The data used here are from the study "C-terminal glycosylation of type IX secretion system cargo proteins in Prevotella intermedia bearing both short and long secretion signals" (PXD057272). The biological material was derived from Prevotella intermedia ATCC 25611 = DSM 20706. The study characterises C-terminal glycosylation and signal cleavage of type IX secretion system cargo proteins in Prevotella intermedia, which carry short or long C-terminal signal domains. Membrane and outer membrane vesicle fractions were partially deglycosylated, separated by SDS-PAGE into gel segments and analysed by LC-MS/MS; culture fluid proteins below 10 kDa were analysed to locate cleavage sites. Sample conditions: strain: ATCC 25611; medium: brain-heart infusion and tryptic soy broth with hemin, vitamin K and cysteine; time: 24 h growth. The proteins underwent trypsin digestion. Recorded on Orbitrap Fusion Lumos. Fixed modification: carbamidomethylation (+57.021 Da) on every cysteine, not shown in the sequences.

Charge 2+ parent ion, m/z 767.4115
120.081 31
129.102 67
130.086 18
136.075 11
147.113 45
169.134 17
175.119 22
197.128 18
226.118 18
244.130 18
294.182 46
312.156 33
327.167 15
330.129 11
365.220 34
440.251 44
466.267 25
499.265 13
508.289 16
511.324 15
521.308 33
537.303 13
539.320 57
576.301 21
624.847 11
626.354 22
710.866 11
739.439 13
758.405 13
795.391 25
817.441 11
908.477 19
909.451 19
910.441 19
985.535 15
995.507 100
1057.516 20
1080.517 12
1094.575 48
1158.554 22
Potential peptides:
1) (+26.02)-LGDKVSIEEATAFK, probability 85%
2) another sequence or form, probability 15%
PTMs: an acetaldehyde adduct on the N-terminus; Observed mass: 1532.808 Da
Peak labels:
120.081	imm(F)
129.102	y1-H2O
130.086	y1-NH3
147.113	y1
169.134	a2
197.128	b2
244.130	int DK
294.182	y2
312.156	b3
330.129	int EEA
365.220	y3
440.251	b4
466.267	y4
499.265	b9++
511.324	a5
521.308	b5-H2O
537.303	y5
539.320	b5
576.301	b11-H2O++
626.354	b6
739.439	b7
758.405	p-H2O++
795.391	y7
908.477	y8
995.507	y9
1094.575	y10